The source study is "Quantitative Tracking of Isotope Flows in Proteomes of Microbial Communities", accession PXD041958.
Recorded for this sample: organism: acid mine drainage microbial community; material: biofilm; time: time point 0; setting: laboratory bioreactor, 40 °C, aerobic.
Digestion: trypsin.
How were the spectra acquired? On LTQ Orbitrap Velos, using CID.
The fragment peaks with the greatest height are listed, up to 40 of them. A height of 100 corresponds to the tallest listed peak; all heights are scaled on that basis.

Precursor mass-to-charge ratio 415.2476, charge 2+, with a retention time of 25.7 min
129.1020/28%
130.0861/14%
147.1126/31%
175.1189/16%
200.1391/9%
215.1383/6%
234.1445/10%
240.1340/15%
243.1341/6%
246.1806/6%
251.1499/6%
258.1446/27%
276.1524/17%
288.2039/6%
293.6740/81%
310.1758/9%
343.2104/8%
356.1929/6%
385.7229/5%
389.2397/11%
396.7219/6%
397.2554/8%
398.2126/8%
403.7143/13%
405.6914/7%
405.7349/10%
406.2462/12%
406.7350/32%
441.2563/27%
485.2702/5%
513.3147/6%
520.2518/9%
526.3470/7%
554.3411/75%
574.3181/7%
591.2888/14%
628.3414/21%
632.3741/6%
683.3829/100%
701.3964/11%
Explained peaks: 147.11 [y1 +K], 276.15 [y2 +E], 389.24 [y3 +I], 441.26 [b4], 554.34 [b5 +I], 683.38 [b6 +E], 129.10 [y1-H2O], 130.09 [y1-NH3], 258.14 [y2-H2O], 526.35 [a5], 406.25 [p-H2O 2+], 406.74 [p-NH3 2+], 215.14 [internal IE-CO], 243.13 [internal IE]
Sequences that fit:
1. RNAVIEK [0.80]